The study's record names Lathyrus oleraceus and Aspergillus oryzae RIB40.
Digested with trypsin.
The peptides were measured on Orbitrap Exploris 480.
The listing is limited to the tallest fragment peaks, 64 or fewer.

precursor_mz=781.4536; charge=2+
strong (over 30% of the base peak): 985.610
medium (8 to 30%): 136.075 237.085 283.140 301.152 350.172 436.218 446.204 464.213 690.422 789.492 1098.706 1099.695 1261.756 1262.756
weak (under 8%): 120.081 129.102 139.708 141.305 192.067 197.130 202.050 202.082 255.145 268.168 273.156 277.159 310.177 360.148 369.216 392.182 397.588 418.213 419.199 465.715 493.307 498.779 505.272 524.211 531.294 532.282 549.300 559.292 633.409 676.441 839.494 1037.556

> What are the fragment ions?
y2 +YK 310.177 | y5 +PLL 633.409 | y6 +G 690.422 | y7 +V 789.492 | y9 +PV 985.610 | y9++ 493.307 | y10 +I 1098.706 | y11 +Y 1261.756 | b3 +GGS 202.082 | b4 +V 301.152 | b5 +Y 464.213 | y1-H2O 129.102 | b4-H2O 283.140 | b5-H2O 446.204 | b6-H2O 559.292 | a4 273.156 | a5 436.218 | internal-PV 197.130 | internal-GPL 268.168 | internal-SVY 350.172 | immonium Y 136.075 | y11 isotope 1262.756

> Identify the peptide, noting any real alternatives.
1. GGSVYIPVVGPLLYK | 0.99

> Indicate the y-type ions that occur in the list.
y2, y5, y6, y7, y9, y10 and y11.

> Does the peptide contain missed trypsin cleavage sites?
It has none.